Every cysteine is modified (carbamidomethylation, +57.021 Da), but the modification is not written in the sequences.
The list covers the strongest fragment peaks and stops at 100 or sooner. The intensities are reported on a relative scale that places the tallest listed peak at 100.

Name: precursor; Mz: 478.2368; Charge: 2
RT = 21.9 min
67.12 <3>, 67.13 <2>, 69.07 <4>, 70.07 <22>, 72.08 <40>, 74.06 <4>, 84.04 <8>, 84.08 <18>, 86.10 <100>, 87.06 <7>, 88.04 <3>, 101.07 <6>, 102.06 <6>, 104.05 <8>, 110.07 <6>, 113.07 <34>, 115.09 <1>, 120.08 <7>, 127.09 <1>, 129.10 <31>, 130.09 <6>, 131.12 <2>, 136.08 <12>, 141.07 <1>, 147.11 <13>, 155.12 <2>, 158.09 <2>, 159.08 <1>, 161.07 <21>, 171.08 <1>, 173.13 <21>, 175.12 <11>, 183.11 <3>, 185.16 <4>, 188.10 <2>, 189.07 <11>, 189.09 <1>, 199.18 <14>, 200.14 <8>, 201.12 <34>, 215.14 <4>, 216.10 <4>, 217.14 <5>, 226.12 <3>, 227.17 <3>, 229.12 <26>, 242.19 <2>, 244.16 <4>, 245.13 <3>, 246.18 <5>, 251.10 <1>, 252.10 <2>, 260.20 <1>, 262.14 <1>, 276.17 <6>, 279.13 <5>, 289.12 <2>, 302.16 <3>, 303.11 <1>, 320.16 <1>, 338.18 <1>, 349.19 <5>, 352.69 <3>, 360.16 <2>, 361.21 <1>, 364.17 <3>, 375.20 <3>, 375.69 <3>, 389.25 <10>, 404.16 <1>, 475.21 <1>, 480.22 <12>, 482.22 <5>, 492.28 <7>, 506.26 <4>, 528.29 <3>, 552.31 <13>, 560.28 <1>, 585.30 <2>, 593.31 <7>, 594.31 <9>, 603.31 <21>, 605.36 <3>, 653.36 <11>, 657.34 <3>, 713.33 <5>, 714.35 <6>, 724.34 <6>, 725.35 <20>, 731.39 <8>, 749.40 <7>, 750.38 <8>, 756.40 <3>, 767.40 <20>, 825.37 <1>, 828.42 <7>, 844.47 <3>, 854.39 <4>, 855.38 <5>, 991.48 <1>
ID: GMNTYLTR
Certainty: secure
Modified residues: none
Calculated monoisotopic mass: 954.4593 Da
Explained intensity: 32%
Bond coverage: 6 of 7
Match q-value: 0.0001
Protein match: Aminopeptidase (NEZAVI_LOCUS7688, A0A9P0MPH8)
Location: 500-507
Species: Nezara viridula
Neutral mass: 954.459 Da
Ions assigned: 175.12 -> y1, 276.17 -> y2, 389.25 -> y3, 552.31 -> y4, 653.36 -> y5, 767.40 -> y6, 189.07 -> b2, 303.11 -> b3, 404.16 -> b4, 158.09 -> y1-NH3, 749.40 -> y6-H2O, 750.38 -> y6-NH3, 375.20 -> y6-H2O²⁺, 375.69 -> y6-NH3²⁺, 161.07 -> a2, 74.06 -> immonium T, 86.10 -> immonium L/I, 87.06 -> immonium N, 104.05 -> immonium M, 136.08 -> immonium Y
Probably co-isolated: ISIKYPQPGSSQK, charge 3, m/z 478.26; its peaks: 147.11 -> y1, 201.12 -> b2, 506.26 -> y5, 603.31 -> y6, 828.42 -> y8, 991.48 -> y9

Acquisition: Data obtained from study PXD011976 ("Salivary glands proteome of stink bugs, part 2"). Taxon: Nezara viridula. Protease: trypsin. Instrument used: Q Exactive Plus.